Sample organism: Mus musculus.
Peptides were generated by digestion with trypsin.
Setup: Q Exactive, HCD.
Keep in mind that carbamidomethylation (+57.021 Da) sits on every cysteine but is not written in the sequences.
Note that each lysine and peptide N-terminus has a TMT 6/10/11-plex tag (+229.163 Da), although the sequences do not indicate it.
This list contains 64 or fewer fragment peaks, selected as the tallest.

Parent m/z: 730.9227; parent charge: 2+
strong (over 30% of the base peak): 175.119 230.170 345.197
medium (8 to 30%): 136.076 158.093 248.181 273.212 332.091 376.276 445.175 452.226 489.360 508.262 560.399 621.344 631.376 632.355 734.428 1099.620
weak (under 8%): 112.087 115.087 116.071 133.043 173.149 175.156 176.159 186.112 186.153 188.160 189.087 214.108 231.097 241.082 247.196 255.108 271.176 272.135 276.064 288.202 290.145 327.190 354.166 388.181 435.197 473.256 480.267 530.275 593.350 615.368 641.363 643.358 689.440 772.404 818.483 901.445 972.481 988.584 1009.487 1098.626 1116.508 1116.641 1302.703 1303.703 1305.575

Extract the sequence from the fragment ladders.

Precursor: m/z 730.9227; charge: 2+; neutral mass: 1459.831 Da.

Take water plus a proton (19.018) as the start and read the y series from the C-terminus:
y1 376.276: +357.258 = K(+229.16)
y2 489.360: +113.084 = L/I
y3 560.399: +71.039 = A
y4 689.440: +129.041 = E
y5 818.483: +129.043 = E
y7 988.584: +170.101 = a gap, perhaps A + V, or G + L/I
y8 1116.641: +128.057 = Q
The gap from the last y ion to the whole peptide (MH+) is 344.20, which corresponds to a mass that would fit D, after taking off the terminal +229.16

Starting from a proton (1.007), the b series reads from the N-terminus:
b1 345.197: +344.190 = a mass that would fit D, after taking off the terminal +229.16
b2 473.256: +128.059 = Q
b3 530.275: +57.019 = G
b4 643.358: +113.083 = L/I
b5 772.404: +129.046 = E
b6 901.445: +129.041 = E
b7 972.481: +71.036 = A
From the last b ion up to MH+ less water: 470.35 = a gap, perhaps K(+229.16) + L/I

Together the steps give [gap 344.190]QGLEEALK, with each open stretch written as its mass. Read L as L or I.

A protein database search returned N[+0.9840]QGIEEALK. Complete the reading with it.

- [+229.1629]-N[+0.9840]: calculated 344.190, observed 344.190
Calculated mass 1459.829 Da; observed 1459.831 Da.

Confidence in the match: 0.99
Ions assigned: {"tag ion": 230.170, "b1": 345.197, "y1": 376.276, "b2": 473.256, "y2": 489.360, "b3": 530.275, "y3": 560.399, "a4": 615.368, "b4": 643.358, "y4": 689.440, "b5": 772.404, "y5": 818.483, "b6": 901.445, "b7": 972.481, "y7": 988.584, "y8-H2O": 1098.626, "y8-NH3": 1099.620, "y8": 1116.641}